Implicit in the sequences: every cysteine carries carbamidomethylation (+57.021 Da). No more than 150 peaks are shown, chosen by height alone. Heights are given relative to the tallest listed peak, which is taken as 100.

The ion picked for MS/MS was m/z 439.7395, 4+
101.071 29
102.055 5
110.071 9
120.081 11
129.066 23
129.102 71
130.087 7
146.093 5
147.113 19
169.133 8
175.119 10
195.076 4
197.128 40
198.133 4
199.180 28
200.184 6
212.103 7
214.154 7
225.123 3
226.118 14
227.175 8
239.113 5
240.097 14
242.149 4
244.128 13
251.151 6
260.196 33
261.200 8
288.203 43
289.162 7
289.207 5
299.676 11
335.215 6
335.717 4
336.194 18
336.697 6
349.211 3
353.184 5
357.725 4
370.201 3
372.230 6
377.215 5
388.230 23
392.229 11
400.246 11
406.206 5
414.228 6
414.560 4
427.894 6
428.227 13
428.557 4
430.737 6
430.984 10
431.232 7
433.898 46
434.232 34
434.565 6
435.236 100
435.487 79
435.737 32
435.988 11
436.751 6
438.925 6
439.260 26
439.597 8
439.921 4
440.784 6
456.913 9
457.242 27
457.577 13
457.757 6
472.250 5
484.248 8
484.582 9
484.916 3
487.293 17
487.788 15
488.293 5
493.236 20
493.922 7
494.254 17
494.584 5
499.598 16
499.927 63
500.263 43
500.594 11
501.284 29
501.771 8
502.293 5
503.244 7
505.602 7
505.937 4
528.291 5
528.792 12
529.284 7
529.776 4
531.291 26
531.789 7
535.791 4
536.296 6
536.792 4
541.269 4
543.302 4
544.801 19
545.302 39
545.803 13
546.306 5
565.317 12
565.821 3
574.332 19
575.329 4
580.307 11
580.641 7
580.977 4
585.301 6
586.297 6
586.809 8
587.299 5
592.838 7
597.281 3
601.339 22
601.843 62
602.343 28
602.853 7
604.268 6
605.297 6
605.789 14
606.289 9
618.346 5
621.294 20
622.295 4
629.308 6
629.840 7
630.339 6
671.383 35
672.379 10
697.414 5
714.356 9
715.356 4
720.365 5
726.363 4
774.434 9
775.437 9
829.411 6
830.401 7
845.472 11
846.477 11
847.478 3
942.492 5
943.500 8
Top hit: QIQQEKEEAIRDIR
Probability correct: 95%
PTMs: none
Elemental formula: C73H126N24O26
Monoisotopic mass: 1754.9275 Da
Precursor mass error: +0.8 ppm
Explained intensity: 20%
Bonds covered: 8 of 13
From protein: ATP synthase subunit b (atpF, A0A139LI99)
Neutral mass: 1754.929 Da
Explained peaks:
a1	101.071
Imm-E	102.055
y1	175.119
a2	214.154
b2-NH3	225.123
b2	242.149
y2	288.203
y2 iso1	289.207
b3-NH3	353.184
y6(2+)	372.230
y9(3+)	377.215
precursor-H2O(4+)	435.236
precursor-NH3(4+)	435.487
precursor-NH3(4+) iso1	435.737
precursor-NH3(4+) iso2	435.988
y7(2+)	436.751
y12(3+)	505.602
y12(3+) iso1	505.937
y13(3+)	543.302
y9(2+)	565.317
y9(2+) iso1	565.821
y10(2+)	629.840
y10(2+) iso1	630.339
b12-NH3(2+)	726.363

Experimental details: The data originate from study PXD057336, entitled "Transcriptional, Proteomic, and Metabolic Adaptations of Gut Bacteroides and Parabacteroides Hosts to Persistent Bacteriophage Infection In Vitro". Peptides were produced with trypsin as the protease. Instrument: Orbitrap Exploris 480 (fragmentation by HCD).